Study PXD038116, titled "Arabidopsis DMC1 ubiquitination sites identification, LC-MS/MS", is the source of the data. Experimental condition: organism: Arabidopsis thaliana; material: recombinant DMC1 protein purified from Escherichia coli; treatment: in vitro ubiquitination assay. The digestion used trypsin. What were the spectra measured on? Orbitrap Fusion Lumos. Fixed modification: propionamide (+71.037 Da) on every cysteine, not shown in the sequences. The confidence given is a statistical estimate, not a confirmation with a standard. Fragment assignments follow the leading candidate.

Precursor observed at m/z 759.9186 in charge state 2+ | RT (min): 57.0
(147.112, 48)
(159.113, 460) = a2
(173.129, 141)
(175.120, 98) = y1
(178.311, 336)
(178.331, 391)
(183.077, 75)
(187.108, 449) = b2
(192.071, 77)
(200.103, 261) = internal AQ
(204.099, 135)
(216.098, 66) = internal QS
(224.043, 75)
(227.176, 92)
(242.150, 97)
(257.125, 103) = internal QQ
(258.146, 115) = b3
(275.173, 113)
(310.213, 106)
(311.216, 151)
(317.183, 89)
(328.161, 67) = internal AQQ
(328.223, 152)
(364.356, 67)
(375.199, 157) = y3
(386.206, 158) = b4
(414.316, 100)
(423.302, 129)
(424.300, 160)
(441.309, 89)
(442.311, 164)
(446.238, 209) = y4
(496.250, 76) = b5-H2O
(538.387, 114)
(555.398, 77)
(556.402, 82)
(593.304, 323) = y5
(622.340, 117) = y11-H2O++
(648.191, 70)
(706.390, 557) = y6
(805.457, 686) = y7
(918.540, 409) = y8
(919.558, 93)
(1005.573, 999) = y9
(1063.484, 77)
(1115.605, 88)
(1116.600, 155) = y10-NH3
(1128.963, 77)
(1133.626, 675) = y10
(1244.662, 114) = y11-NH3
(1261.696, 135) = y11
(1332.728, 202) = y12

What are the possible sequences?
SVAQQSLVLFAAER - very strong, 99%

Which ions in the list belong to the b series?
b2, b3 and b4.

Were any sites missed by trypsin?
Zero.

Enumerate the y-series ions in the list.
y1, y3, y4, y5, y6, y7, y8, y9, y10, y11 and y12.